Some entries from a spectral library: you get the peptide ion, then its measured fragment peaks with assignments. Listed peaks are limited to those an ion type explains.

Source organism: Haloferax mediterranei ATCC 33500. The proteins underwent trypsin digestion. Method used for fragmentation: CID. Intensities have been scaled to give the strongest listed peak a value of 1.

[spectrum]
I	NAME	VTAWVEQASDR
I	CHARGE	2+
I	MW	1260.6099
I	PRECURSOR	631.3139
#peak_mz	relative abundance	label
72.080	0.330	immonium V
159.091	0.497	immonium W
173.131	0.410	a2
175.119	0.458	y1
183.111	0.671	b2-H2O
201.125	0.574	b2
254.151	0.547	b3-H2O
258.122	0.530	int(AW)
290.140	0.217	y2
359.172	0.300	y3-H2O
377.177	0.204	y3
430.241	0.517	a4
448.218	0.206	y4
458.239	0.553	b4
495.731	0.542	y8++
539.299	0.185	b5-H2O
557.313	0.269	b5
559.241	0.100	y5-NH3
576.263	0.192	y5
622.313	0.182	parent-H2O++
705.315	0.734	y6
804.383	1.000	y7
990.454	0.538	y8
1061.490	0.375	y9
1162.554	0.201	y10
Confidence: high, 99%

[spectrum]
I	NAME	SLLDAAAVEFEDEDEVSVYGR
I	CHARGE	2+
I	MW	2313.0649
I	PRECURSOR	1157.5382
#peak_mz	relative abundance	label
72.079	0.461	immonium V
86.096	0.746	immonium L/I
175.119	0.383	y1
232.141	0.745	y2
314.207	0.362	b3
395.209	0.823	y3
500.273	0.301	b5
553.294	0.829	b6-H2O
571.303	0.442	b6
581.304	0.539	y5
624.334	0.301	b7-H2O
642.342	1.000	b7
723.407	0.319	b8-H2O
741.410	0.427	b8
924.438	0.314	y8
1297.548	0.574	y11
1573.661	0.837	y13
1672.727	0.444	y14
Confidence: high, 99%

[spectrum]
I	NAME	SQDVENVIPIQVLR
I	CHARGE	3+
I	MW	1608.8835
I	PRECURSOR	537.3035
#peak_mz	relative abundance	label
60.044	0.081	a1
70.064	0.199	immonium P
72.080	0.506	immonium V
86.096	0.983	immonium L/I
87.055	0.076	immonium N
112.087	0.080	immonium R-NH3
175.117	0.097	y1
216.098	0.052	b2
331.121	0.056	b3
363.238	0.132	y6++
419.779	0.128	y7++
438.270	0.105	int(PIQV)
515.332	0.110	y4
559.242	0.055	b5
628.412	0.124	y5
656.254	0.077	b6-NH3
673.277	0.251	b6
725.467	1.000	y6
754.339	0.053	b7-H2O
755.320	0.258	b7-NH3
772.347	0.245	b7
Confidence: high, 99%

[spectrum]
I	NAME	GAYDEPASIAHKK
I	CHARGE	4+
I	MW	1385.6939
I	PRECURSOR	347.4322
#peak_mz	relative abundance	label
70.065	1.000	immonium P
86.095	0.434	immonium L/I
101.070	0.344	a2
102.054	0.163	immonium E
110.072	0.135	immonium H
129.065	0.411	b2
136.073	0.486	immonium Y
147.113	0.105	y1
209.100	0.119	int(AH)
284.504	0.277	y8+++
298.695	0.072	y5++
333.207	0.117	y6-H2O++
337.198	0.099	int(AHK)
342.209	0.284	y6++
369.220	0.123	y7-NH3++
407.154	0.121	b4
412.267	0.089	y3
426.256	0.522	y8++
481.772	0.134	y9-H2O++
483.300	0.120	y4
Confidence: high, 99%

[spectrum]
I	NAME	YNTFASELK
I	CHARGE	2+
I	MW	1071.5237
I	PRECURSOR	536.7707
#peak_mz	relative abundance	label
84.043	0.094	immonium E-H2O
102.055	0.057	immonium E
120.079	0.258	immonium F
136.075	1.000	immonium Y
147.111	0.173	y1
250.114	0.054	a2
260.195	0.221	y2
261.084	0.296	b2-NH3
278.112	0.554	b2
351.170	0.062	a3
361.153	0.122	b3-H2O
379.166	0.093	b3
446.232	0.267	y8-H2O++
476.272	0.094	y4
509.198	0.062	b4-NH3
527.767	0.308	parent-H2O++
528.266	0.627	parent-NH3++
547.306	0.214	y5
694.379	0.327	y6
777.409	0.052	y7-H2O
795.426	0.310	y7
891.452	0.057	y8-H2O
909.467	0.071	y8
Confidence: high, 99%

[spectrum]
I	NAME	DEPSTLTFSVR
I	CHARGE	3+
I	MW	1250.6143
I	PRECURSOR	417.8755
#peak_mz	relative abundance	label
70.064	1.000	immonium P
74.060	0.975	immonium T
84.043	0.117	immonium E-H2O
86.097	0.659	immonium L/I
120.082	0.788	immonium F
217.081	0.390	a2
245.077	0.424	b2
274.186	0.114	y2
296.170	0.129	y5-H2O++
361.220	0.718	y3
495.265	0.259	y9-H2O++
495.764	0.457	y9-NH3++
508.285	0.752	y4
512.196	0.186	b5-H2O
609.329	0.577	y5
625.271	0.153	b6-H2O
806.450	0.149	y7-NH3
892.489	0.088	y8-H2O
910.497	0.120	y8
Confidence: high, 99%